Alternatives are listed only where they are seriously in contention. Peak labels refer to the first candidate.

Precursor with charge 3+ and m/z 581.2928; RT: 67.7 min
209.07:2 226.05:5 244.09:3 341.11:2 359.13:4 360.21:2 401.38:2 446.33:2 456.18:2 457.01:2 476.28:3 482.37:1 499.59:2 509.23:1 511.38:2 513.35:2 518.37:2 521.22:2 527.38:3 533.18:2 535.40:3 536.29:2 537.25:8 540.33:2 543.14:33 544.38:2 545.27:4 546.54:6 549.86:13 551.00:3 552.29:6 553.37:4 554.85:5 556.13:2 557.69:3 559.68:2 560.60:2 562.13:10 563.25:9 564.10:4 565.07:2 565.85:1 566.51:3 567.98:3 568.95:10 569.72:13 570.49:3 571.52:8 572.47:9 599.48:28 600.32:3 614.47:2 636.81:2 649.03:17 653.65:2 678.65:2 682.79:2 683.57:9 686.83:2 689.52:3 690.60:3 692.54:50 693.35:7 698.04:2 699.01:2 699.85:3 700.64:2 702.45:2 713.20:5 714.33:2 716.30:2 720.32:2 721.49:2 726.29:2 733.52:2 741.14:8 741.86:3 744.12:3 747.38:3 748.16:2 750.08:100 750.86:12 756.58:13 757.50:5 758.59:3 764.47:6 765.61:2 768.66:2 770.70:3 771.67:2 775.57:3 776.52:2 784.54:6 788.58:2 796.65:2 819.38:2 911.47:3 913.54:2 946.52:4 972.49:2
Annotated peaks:
476.28 y7^2+
549.86 y8^2+
599.48 y9^2+
649.03 y10^2+
692.54 y11^2+
750.08 y12^2+
244.09 b2
359.13 b3
545.27 b5
784.54 b13^2+
683.57 y11-H2O^2+
741.14 y12-H2O^2+
341.11 b3-H2O
543.14 y4 or y13^3+
Candidates:
#1 DKDSVVFFNFRPDR	99%
PTMs: none; Formula: C79H116N22O23; Explained intensity: 49%; Bond coverage: 7 of 13; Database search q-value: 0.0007; Source protein: 2,3-bisphosphoglycerate-independent phosphoglycerate mutase (gpmI, A0A1M5QFC0); Residues the ladder does not order: D1-K2, F8-D13

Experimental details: Sample details: medium: YCFA medium. Proteolytic enzyme: trypsin. Fragmentation: CID. Expect fragment mass errors of up to 0.5 m/z.